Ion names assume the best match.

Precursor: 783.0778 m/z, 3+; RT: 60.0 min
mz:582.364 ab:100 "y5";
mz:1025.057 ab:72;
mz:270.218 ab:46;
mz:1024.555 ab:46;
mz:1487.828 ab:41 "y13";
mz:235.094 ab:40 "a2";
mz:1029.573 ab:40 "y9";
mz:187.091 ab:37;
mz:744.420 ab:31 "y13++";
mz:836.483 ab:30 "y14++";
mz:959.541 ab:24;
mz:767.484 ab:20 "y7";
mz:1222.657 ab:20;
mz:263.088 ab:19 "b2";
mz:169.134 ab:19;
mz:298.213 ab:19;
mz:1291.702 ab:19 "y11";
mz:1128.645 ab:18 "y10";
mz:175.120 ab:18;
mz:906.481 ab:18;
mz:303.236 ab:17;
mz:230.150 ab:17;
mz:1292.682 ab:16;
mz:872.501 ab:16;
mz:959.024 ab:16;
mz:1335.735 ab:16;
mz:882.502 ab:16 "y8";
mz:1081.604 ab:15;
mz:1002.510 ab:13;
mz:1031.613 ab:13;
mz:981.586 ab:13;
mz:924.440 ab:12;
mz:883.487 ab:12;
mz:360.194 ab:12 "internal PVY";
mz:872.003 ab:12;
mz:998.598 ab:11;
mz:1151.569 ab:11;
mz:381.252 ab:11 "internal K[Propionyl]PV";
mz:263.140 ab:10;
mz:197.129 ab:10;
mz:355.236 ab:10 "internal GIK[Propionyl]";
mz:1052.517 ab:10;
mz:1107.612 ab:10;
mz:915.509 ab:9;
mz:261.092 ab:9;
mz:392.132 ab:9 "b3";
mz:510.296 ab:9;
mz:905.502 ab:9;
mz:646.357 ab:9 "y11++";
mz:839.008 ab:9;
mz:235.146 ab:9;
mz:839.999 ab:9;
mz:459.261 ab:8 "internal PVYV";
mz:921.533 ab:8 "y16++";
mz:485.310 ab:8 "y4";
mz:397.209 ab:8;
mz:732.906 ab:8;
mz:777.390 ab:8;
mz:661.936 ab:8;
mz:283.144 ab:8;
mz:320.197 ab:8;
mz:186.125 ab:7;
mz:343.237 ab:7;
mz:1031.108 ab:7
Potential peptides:
  MMENGIK[Propionyl]PVYVFDGKPPQLK (prob. 90%)
Monoisotopic mass: 2346.2116 Da
Precursor mass error: -0.0 ppm
Explained intensity: 39%
Cleavages seen: 12 of 19
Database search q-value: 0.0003
Organism: Homo sapiens
Residues whose order the peaks leave open: G5-I6, P8-V9, G14-K15, P17-K20

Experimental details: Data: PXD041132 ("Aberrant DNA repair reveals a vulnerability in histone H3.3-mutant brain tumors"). The biological material was derived from Homo sapiens. Sample details: strain: U2OS; material: cells (histone gel bands from total extract). Digestion: trypsin. Spectra from Q Exactive HF, fragmentation method HCD.